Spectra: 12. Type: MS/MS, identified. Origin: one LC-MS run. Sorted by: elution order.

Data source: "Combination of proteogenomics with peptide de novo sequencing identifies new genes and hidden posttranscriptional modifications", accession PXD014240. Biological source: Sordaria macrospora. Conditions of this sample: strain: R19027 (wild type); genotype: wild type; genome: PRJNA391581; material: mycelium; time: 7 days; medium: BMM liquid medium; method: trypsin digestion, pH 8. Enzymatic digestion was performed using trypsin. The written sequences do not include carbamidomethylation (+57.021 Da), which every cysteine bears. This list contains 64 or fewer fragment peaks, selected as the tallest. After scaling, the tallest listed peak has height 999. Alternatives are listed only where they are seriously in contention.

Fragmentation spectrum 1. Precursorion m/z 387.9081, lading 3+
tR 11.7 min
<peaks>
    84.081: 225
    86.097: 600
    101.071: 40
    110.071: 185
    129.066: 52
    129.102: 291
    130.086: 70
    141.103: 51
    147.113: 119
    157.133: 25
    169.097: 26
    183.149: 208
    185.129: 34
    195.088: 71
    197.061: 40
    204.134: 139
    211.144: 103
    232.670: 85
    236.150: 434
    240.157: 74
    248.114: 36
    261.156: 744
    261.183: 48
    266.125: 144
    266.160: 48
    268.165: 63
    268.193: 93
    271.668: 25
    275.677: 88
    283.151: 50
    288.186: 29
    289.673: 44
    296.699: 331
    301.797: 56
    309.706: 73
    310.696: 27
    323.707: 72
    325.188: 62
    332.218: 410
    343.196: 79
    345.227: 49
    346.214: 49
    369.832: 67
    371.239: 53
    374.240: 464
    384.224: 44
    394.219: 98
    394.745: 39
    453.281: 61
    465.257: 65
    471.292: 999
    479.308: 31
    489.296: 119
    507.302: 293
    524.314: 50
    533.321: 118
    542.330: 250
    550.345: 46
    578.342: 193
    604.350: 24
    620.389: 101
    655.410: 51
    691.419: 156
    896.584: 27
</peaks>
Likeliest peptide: AGHKLIAPLGGK, near certain
Modified residues: none | Chemical formula: C53H92N16O13 | Species: Sordaria macrospora | Neutral mass: 1160.702 Da
What each peak is:
* 147.113 = y1
* 204.134 = y2
* 261.156 = y3
* 374.240 = y4
* 471.292 = y5
* 236.150 = y5^2
* 542.330 = y6
* 271.668 = y6^2
* 655.410 = y7
* 896.584 = y9
* 129.066 = b2
* 266.125 = b3
* 394.219 = b4
* 507.302 = b5
* 620.389 = b6
* 310.696 = b6^2
* 691.419 = b7
* 346.214 = b7^2
* 394.745 = b8^2
* 129.102 = y1-H2O
* 130.086 = y1-NH3
* 248.114 = b3-H2O
* 489.296 = b5-H2O
* 101.071 = a2
* 479.308 = a5
* 141.103 = internal AP-CO
* 157.133 = internal IA-CO
* 169.097 = internal AP
* 183.149 = internal PL-CO
* 185.129 = internal IA
* 195.088 = internal GH
* 211.144 = internal PL
* 266.160 = internal HK
* 268.165 = internal PLG
* 325.188 = internal PLGG
* 84.081 = immonium K-NH3
* 86.097 = immonium L/I
* 110.071 = immonium H

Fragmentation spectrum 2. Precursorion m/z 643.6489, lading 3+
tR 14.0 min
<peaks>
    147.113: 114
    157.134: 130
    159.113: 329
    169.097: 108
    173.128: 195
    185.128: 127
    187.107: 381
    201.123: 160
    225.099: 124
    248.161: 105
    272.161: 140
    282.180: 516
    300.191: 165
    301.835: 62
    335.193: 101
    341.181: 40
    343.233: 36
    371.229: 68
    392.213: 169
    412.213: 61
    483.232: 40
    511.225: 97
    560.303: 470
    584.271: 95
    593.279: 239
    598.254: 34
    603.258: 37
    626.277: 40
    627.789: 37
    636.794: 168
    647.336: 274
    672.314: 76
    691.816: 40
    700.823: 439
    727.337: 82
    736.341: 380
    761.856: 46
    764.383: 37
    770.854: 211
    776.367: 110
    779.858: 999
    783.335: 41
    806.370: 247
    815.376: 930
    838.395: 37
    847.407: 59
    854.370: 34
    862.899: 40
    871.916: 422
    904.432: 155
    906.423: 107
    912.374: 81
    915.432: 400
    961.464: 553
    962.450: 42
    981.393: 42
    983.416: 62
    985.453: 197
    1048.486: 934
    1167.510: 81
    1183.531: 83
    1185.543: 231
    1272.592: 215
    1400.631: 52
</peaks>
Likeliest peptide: VSLASAGASHSGGAESPAGSTK, near certain
Modified residues: none | Chemical formula: C78H129N25O32 | Species: Sordaria macrospora | Neutral mass: 1927.925 Da
What each peak is:
* 147.113 = y1
* 248.161 = y2
* 335.193 = y3
* 392.213 = y4
* 560.303 = y6
* 647.336 = y7
* 776.367 = y8
* 847.407 = y9
* 904.432 = y10
* 961.464 = y11
* 1048.486 = y12
* 1185.543 = y13
* 593.279 = y13^2
* 1272.592 = y14
* 636.794 = y14^2
* 672.314 = y15^2
* 1400.631 = y16
* 700.823 = y16^2
* 736.341 = y17^2
* 779.858 = y18^2
* 815.376 = y19^2
* 871.916 = y20^2
* 915.432 = y21^2
* 187.107 = b2
* 300.191 = b3
* 371.229 = b4
* 584.271 = y13-H2O^2
* 627.789 = y14-H2O^2
* 691.816 = y16-H2O^2
* 727.337 = y17-H2O^2
* 770.854 = y18-H2O^2
* 806.370 = y19-H2O^2
* 906.423 = y21-H2O^2
* 169.097 = b2-H2O
* 282.180 = b3-H2O
* 159.113 = a2
* 343.233 = a4
* 157.134 = internal LA-CO
* 173.128 = internal SL-CO
* 185.128 = internal LA
* 201.123 = internal SL
* 225.099 = internal SH
* 272.161 = internal SLA

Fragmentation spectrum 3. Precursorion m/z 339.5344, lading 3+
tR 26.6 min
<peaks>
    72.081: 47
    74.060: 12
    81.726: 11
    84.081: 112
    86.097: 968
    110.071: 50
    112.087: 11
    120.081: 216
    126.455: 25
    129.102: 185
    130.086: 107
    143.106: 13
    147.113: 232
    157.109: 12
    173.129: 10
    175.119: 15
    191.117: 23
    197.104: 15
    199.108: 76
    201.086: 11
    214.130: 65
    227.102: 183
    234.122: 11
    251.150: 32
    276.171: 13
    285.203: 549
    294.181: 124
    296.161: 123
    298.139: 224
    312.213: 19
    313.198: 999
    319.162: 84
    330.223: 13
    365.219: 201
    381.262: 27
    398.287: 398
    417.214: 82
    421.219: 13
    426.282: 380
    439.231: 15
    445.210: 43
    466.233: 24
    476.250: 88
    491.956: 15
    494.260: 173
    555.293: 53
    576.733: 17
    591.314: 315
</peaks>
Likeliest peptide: RGVIPEAFK, near certain
Modified residues: none | Chemical formula: C47H77N13O12 | Species: Sordaria macrospora | Neutral mass: 1015.581 Da
What each peak is:
* 147.113 = y1
* 74.060 = y1^2
* 294.181 = y2
* 365.219 = y3
* 494.260 = y4
* 591.314 = y5
* 296.161 = y5^2
* 214.130 = b2
* 313.198 = b3
* 426.282 = b4
* 129.102 = y1-H2O
* 130.086 = y1-NH3
* 276.171 = y2-H2O
* 476.250 = y4-H2O
* 197.104 = b2-NH3
* 285.203 = a3
* 398.287 = a4
* 199.108 = internal PE-CO
* 201.086 = internal EA
* 227.102 = internal PE
* 298.139 = internal PEA
* 445.210 = internal PEAF
* 72.081 = immonium V
* 84.081 = immonium K-NH3
* 86.097 = immonium L/I
* 112.087 = immonium R-NH3
* 120.081 = immonium F

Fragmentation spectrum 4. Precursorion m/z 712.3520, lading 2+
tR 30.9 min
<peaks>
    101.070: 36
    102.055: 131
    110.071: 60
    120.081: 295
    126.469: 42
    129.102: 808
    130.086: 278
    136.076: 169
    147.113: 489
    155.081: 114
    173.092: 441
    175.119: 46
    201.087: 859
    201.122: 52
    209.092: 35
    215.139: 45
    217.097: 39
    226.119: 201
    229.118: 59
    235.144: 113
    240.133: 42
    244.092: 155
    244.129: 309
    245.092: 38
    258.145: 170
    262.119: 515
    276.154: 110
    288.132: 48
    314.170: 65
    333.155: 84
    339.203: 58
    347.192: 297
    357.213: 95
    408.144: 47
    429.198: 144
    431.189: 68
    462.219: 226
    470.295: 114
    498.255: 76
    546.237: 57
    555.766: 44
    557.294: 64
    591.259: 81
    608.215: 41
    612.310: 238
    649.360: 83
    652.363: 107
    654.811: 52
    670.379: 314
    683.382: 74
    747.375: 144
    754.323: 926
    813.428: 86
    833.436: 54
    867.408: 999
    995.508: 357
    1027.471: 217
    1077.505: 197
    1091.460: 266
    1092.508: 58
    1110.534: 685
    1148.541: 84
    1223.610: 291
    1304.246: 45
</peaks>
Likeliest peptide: AEIDKIYEDAEK, near certain
Modified residues: none | Chemical formula: C62H98N14O24 | Species: Sordaria macrospora | Neutral mass: 1422.689 Da
What each peak is:
* 147.113 = y1
* 276.154 = y2
* 347.192 = y3
* 462.219 = y4
* 591.259 = y5
* 754.323 = y6
* 867.408 = y7
* 995.508 = y8
* 498.255 = y8^2
* 1110.534 = y9
* 555.766 = y9^2
* 1223.610 = y10
* 612.310 = y10^2
* 201.087 = b2
* 314.170 = b3
* 429.198 = b4
* 557.294 = b5
* 670.379 = b6
* 833.436 = b7
* 1077.505 = b9
* 1148.541 = b10
* 129.102 = y1-H2O
* 130.086 = y1-NH3
* 258.145 = y2-H2O
* 1092.508 = y9-H2O
* 652.363 = b6-H2O
* 173.092 = a2
* 201.122 = internal ID-CO
* 229.118 = internal ID
* 244.129 = internal DK
* 357.213 = internal IDK
* 470.295 = internal IDKI
* 102.055 = immonium E
* 136.076 = immonium Y

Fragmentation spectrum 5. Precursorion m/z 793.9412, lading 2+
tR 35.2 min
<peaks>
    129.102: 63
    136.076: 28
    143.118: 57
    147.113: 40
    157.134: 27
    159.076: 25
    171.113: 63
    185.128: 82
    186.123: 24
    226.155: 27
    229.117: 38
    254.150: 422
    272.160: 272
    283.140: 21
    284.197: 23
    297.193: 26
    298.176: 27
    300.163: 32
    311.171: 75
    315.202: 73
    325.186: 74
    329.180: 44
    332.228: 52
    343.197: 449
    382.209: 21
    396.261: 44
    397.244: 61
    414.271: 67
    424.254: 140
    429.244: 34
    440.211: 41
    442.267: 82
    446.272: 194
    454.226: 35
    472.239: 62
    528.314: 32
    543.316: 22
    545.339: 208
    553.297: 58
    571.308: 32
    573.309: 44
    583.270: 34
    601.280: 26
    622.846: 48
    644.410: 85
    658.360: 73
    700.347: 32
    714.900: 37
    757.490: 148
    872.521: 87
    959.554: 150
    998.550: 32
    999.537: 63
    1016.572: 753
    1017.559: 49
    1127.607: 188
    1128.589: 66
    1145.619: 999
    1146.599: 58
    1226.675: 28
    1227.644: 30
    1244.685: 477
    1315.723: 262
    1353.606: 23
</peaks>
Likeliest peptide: GTIAVEGSDLVVNGKK, near certain
Modified residues: none | Chemical formula: C68H119N19O24 | Species: Sordaria macrospora | Neutral mass: 1585.868 Da
What each peak is:
* 147.113 = y1
* 332.228 = y3
* 446.272 = y4
* 545.339 = y5
* 644.410 = y6
* 757.490 = y7
* 872.521 = y8
* 959.554 = y9
* 1016.572 = y10
* 1145.619 = y11
* 573.309 = y11^2
* 1244.685 = y12
* 622.846 = y12^2
* 1315.723 = y13
* 658.360 = y13^2
* 714.900 = y14^2
* 159.076 = b2
* 272.160 = b3
* 343.197 = b4
* 442.267 = b5
* 571.308 = b6
* 129.102 = y1-H2O
* 315.202 = y3-NH3
* 429.244 = y4-NH3
* 528.314 = y5-NH3
* 998.550 = y10-H2O
* 999.537 = y10-NH3
* 1127.607 = y11-H2O
* 1128.589 = y11-NH3
* 1226.675 = y12-H2O
* 1227.644 = y12-NH3
* 254.150 = b3-H2O
* 325.186 = b4-H2O
* 424.254 = b5-H2O
* 553.297 = b6-H2O
* 414.271 = a5
* 543.316 = a6
* 143.118 = internal AV-CO
* 157.134 = internal IA-CO
* 171.113 = internal AV
* 185.128 = internal IA
* 186.123 = internal GK
* 229.117 = internal VE
* 284.197 = internal IAV

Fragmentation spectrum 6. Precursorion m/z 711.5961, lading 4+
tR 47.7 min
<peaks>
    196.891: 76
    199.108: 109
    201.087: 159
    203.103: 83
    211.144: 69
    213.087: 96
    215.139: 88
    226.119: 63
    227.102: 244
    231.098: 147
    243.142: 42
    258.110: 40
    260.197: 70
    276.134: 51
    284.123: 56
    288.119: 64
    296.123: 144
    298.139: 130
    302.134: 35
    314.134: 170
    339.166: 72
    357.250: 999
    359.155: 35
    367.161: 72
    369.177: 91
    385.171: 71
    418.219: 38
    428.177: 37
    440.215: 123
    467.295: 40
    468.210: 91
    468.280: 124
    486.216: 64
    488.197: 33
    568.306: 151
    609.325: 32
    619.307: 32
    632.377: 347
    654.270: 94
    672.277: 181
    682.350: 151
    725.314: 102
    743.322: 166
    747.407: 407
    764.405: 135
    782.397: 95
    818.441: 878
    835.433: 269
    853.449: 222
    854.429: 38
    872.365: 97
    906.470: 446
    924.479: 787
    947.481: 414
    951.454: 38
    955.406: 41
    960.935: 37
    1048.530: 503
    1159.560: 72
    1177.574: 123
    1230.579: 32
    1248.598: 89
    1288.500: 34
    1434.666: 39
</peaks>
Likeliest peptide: ELNKPAEAAPESATGEAETEADFQPLK, near certain
Modified residues: none | Chemical formula: C122H191N31O47 | Species: Sordaria macrospora | Neutral mass: 2842.355 Da
What each peak is:
* 260.197 = y2
* 357.250 = y3
* 632.377 = y5
* 747.407 = y6
* 818.441 = y7
* 947.481 = y8
* 1048.530 = y9
* 1177.574 = y10
* 1434.666 = y13
* 243.142 = b4^2
* 782.397 = b7
* 853.449 = b8
* 924.479 = b9
* 619.307 = b12^2
* 467.295 = y4-H2O
* 468.280 = y4-NH3
* 1159.560 = y10-H2O
* 339.166 = b3-H2O
* 835.433 = b8-H2O
* 418.219 = b8-H2O^2
* 906.470 = b9-H2O
* 215.139 = a2
* 199.108 = internal PE-CO
* 201.087 = internal AE
* 203.103 = internal ET-CO
* 211.144 = internal PL
* 213.087 = internal ET-H2O
* 226.119 = internal QP
* 227.102 = internal PE
* 231.098 = internal ET
* 258.110 = internal GEA
* 276.134 = internal FQ
* 284.123 = internal AET-H2O
* 288.119 = internal ESA
* 296.123 = internal PES-H2O
* 298.139 = internal PAE
* 302.134 = internal AET
* 314.134 = internal PES
* 359.155 = internal ATGE
* 369.177 = internal PAEA
* 385.171 = internal APES
* 440.215 = internal PAEAA
* 486.216 = internal PESAT

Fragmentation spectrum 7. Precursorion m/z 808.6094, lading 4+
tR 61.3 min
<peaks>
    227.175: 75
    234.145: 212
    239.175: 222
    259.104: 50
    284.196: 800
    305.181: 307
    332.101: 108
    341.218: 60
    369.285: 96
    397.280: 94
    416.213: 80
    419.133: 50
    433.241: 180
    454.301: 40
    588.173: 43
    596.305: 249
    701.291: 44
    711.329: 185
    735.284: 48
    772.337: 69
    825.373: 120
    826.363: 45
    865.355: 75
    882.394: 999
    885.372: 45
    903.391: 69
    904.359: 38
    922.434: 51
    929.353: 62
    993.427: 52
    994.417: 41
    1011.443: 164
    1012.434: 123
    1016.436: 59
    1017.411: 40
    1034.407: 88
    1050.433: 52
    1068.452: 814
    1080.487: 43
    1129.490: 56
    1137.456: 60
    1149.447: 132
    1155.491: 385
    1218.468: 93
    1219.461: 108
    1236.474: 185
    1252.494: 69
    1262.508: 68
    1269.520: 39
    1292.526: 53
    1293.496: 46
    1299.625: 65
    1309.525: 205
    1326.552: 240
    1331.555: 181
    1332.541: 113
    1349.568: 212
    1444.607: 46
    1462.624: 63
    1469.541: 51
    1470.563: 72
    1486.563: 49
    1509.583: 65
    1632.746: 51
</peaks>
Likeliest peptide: VALLGYSQGAHAMMDSLCGNSGEGNDYQASK, near certain
Modified residues: only the fixed ones | Chemical formula: C133H207N39O49S3 | Species: Sordaria macrospora | Neutral mass: 3230.408 Da
What each peak is:
* 234.145 = y2
* 305.181 = y3
* 433.241 = y4
* 596.305 = y5
* 711.329 = y6
* 825.373 = y7
* 882.394 = y8
* 1011.443 = y9
* 1068.452 = y10
* 1155.491 = y11
* 1269.520 = y12
* 1326.552 = y13
* 284.196 = b3
* 397.280 = b4
* 454.301 = b5
* 1632.746 = b16
* 416.213 = y4-NH3
* 993.427 = y9-H2O
* 994.417 = y9-NH3
* 1252.494 = y12-NH3
* 1309.525 = y13-NH3
* 735.284 = y14-NH3^2
* 369.285 = a4
* 227.175 = internal LL
* 259.104 = internal GNS
* 332.101 = internal CGN
* 419.133 = internal CGNS

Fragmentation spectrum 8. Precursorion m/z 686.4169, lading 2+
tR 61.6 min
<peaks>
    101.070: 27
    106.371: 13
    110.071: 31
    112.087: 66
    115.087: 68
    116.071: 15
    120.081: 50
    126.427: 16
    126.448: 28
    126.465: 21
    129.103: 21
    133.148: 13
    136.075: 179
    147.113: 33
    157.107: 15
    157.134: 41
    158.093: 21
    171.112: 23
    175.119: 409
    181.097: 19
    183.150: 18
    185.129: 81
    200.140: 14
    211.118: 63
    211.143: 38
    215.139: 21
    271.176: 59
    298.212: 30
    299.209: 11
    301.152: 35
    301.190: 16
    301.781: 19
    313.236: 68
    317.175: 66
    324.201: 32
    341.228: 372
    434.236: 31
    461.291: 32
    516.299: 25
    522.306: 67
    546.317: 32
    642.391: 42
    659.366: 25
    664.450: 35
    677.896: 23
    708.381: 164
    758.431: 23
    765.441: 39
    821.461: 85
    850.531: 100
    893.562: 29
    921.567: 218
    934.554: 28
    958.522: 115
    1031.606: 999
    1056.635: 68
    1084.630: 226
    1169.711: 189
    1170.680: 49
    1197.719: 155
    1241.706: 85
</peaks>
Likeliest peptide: IARPLLWAYIR, near certain
Modified residues: none | Chemical formula: C67H106N18O13 | Species: Sordaria macrospora | Neutral mass: 1370.819 Da
What each peak is:
* 175.119 = y1
* 522.306 = y4
* 708.381 = y5
* 821.461 = y6
* 934.554 = y7
* 1031.606 = y8
* 516.299 = y8^2
* 185.129 = b2
* 341.228 = b3
* 664.450 = b6
* 850.531 = b7
* 921.567 = b8
* 461.291 = b8^2
* 1084.630 = b9
* 1197.719 = b10
* 157.107 = y1-H2O
* 158.093 = y1-NH3
* 271.176 = y2-NH3
* 434.236 = y3-NH3
* 1170.680 = y9-NH3
* 1241.706 = y10-NH3
* 324.201 = b3-NH3
* 157.134 = a2
* 313.236 = a3
* 1056.635 = a9
* 677.896 = parent-NH3^2
* 183.150 = internal PL-CO
* 211.143 = internal PL
* 112.087 = immonium R-NH3
* 136.075 = immonium Y

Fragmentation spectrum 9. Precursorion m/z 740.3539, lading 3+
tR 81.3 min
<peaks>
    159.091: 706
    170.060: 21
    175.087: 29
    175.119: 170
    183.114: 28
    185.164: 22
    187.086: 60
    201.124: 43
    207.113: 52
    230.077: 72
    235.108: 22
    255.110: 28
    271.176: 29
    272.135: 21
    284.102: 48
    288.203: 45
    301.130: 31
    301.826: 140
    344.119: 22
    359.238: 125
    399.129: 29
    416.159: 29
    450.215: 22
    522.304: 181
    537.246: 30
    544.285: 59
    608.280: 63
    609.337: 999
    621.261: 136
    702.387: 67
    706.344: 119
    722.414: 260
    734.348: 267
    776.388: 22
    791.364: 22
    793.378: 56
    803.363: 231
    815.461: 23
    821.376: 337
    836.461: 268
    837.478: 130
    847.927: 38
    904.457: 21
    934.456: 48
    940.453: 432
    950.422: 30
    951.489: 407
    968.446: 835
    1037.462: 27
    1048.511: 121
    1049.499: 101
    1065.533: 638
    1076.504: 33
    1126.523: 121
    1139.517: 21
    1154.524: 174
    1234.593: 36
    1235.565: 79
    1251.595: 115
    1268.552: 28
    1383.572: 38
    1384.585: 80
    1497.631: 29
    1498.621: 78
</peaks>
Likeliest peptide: DREGYLSFWNDNISYALR, near certain
Modified residues: none | Chemical formula: C100H143N27O31 | Species: Sordaria macrospora | Neutral mass: 2218.040 Da
What each peak is:
* 175.119 = y1
* 288.203 = y2
* 359.238 = y3
* 522.304 = y4
* 609.337 = y5
* 722.414 = y6
* 836.461 = y7
* 951.489 = y8
* 1065.533 = y9
* 1251.595 = y10
* 272.135 = b2
* 621.261 = b5
* 734.348 = b6
* 821.376 = b7
* 968.446 = b8
* 1154.524 = b9
* 1268.552 = b10
* 1383.572 = b11
* 1497.631 = b12
* 271.176 = y2-NH3
* 934.456 = y8-NH3
* 1048.511 = y9-NH3
* 1234.593 = y10-NH3
* 255.110 = b2-NH3
* 803.363 = b7-H2O
* 950.422 = b8-H2O
* 793.378 = a7
* 940.453 = a8
* 1126.523 = a9
* 183.114 = internal LS-H2O
* 201.124 = internal LS
* 207.113 = internal SF-CO
* 230.077 = internal ND
* 235.108 = internal SF
* 301.130 = internal WN
* 344.119 = internal NDN
* 416.159 = internal WND
* 159.091 = immonium W

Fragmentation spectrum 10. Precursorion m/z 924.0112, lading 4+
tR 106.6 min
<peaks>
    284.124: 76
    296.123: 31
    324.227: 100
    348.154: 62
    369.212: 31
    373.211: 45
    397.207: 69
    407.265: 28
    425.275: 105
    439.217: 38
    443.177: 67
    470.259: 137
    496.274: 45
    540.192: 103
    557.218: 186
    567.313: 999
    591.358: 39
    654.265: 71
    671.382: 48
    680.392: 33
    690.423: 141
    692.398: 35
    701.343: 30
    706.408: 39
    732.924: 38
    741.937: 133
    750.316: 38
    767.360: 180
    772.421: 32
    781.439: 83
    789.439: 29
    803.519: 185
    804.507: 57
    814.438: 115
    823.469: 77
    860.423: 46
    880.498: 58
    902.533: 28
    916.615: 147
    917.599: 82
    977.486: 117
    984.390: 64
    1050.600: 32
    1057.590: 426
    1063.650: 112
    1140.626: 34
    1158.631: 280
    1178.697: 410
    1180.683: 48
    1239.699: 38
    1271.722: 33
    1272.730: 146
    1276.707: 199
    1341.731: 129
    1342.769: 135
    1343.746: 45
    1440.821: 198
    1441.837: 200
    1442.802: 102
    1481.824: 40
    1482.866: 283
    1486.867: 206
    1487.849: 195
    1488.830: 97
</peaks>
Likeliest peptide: ILVHQVLLFDYVPSEENPIPIPEGIVTIPPPEK, near certain
Modified residues: none | Chemical formula: C175H274N38O49 | Species: Sordaria macrospora | Neutral mass: 3692.016 Da
What each peak is:
* 373.211 = y3
* 470.259 = y4
* 567.313 = y5
* 680.392 = y6
* 781.439 = y7
* 880.498 = y8
* 1050.600 = y10
* 1276.707 = y12
* 1486.867 = y14
* 591.358 = b5
* 690.423 = b6
* 803.519 = b7
* 916.615 = b8
* 1063.650 = b9
* 1178.697 = b10
* 1341.731 = b11
* 671.382 = b11^2
* 1440.821 = b12
* 284.124 = internal PEG
* 324.227 = internal IPI
* 397.207 = internal IPEG
* 443.177 = internal PSEE
* 496.274 = internal PEGIV
* 557.218 = internal PSEEN
* 654.265 = internal PSEENP

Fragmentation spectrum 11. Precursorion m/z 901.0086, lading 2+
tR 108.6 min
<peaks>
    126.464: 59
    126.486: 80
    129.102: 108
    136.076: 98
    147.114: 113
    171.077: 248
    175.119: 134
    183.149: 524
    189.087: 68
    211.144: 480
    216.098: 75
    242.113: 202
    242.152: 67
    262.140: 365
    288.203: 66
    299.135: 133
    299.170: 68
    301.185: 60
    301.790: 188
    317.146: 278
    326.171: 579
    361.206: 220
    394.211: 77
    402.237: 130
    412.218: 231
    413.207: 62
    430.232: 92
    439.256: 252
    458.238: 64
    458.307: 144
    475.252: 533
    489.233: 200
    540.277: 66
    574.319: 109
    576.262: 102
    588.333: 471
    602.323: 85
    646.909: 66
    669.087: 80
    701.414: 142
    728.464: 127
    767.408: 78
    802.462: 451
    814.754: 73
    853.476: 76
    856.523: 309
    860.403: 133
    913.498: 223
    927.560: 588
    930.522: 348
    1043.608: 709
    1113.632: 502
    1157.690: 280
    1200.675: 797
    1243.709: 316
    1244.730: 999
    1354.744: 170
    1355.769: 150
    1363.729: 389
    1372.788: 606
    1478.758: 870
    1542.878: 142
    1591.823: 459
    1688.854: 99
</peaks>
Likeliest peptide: TSAGLQSLLQTLLNVDK, near certain
Modified residues: none | Chemical formula: C78H137N21O27 | Species: Sordaria macrospora | Neutral mass: 1800.003 Da
What each peak is:
* 147.114 = y1
* 262.140 = y2
* 361.206 = y3
* 475.252 = y4
* 588.333 = y5
* 701.414 = y6
* 802.462 = y7
* 930.522 = y8
* 1043.608 = y9
* 1243.709 = y11
* 189.087 = b2
* 317.146 = b4
* 430.232 = b5
* 129.102 = y1-H2O
* 913.498 = y8-NH3
* 1354.744 = y12-NH3
* 171.077 = b2-H2O
* 242.113 = b3-H2O
* 299.135 = b4-H2O
* 412.218 = b5-H2O
* 540.277 = b6-H2O
* 853.476 = b9-H2O
* 402.237 = a5
* 216.098 = internal SAG
* 299.170 = internal GLQ

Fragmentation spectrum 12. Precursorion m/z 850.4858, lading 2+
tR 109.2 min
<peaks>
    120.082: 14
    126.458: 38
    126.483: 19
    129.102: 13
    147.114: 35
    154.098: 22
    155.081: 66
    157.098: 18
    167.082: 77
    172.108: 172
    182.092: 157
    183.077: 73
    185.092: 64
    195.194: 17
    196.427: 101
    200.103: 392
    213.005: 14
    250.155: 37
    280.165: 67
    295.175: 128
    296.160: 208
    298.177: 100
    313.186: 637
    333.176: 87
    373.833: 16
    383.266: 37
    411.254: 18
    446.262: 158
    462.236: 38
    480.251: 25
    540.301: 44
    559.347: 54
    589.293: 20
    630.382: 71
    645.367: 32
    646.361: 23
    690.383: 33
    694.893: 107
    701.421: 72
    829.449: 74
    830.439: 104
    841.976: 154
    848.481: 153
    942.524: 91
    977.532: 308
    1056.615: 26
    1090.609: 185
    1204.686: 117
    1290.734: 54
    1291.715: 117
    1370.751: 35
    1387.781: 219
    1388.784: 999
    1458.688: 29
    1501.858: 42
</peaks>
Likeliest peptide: QALPSLLEFAAILGEK, near certain
Modified residues: none | Chemical formula: C79H130N18O23 | Species: Sordaria macrospora | Neutral mass: 1698.957 Da
What each peak is:
* 147.114 = y1
* 333.176 = y3
* 446.262 = y4
* 559.347 = y5
* 630.382 = y6
* 701.421 = y7
* 848.481 = y8
* 977.532 = y9
* 1090.609 = y10
* 1290.734 = y12
* 1387.781 = y13
* 200.103 = b2
* 313.186 = b3
* 129.102 = y1-H2O
* 1370.751 = y13-NH3
* 182.092 = b2-H2O
* 183.077 = b2-NH3
* 295.175 = b3-H2O
* 296.160 = b3-NH3
* 480.251 = b5-NH3
* 172.108 = a2
* 841.976 = parent-NH3^2
* 157.098 = internal PS-CO
* 167.082 = internal PS-H2O
* 185.092 = internal PS
* 280.165 = internal LPS-H2O
* 298.177 = internal LPS
* 540.301 = internal PSLLE
* 120.082 = immonium F